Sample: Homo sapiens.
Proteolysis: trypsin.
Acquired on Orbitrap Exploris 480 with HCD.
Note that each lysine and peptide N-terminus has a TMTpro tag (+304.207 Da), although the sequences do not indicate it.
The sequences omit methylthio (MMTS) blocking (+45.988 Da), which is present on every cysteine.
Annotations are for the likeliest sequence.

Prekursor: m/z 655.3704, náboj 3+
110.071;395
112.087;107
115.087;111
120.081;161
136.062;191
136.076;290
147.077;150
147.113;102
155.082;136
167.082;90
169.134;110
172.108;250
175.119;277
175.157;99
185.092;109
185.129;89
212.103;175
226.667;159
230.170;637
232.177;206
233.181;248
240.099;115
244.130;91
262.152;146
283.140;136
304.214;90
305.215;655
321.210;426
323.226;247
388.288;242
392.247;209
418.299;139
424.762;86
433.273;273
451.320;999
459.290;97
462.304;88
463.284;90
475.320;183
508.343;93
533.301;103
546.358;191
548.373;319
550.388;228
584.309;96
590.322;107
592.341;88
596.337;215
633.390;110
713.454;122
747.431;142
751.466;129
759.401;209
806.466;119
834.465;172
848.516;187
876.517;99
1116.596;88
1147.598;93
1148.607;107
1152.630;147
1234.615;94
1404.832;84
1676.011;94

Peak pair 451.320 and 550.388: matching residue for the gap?
The gap is 99.068, which matches valine (V), residue mass 99.068.

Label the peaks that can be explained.
451.320 y1, 550.388 y2, 751.466 y4, 848.516 y5, 424.762 y5++, 418.299 b1, 475.320 b2, 546.358 b3, 633.390 b4, 747.431 b5, 834.465 b6, 1116.596 b9, 806.466 a6, 283.140 internal-PGQ, 305.215 intact tag

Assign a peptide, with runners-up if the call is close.
1) LGASNSPGQPNSVK [0.99]

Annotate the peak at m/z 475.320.
m/z 475.320 represents b2, namely the first 2 residues (LG), charge 1+.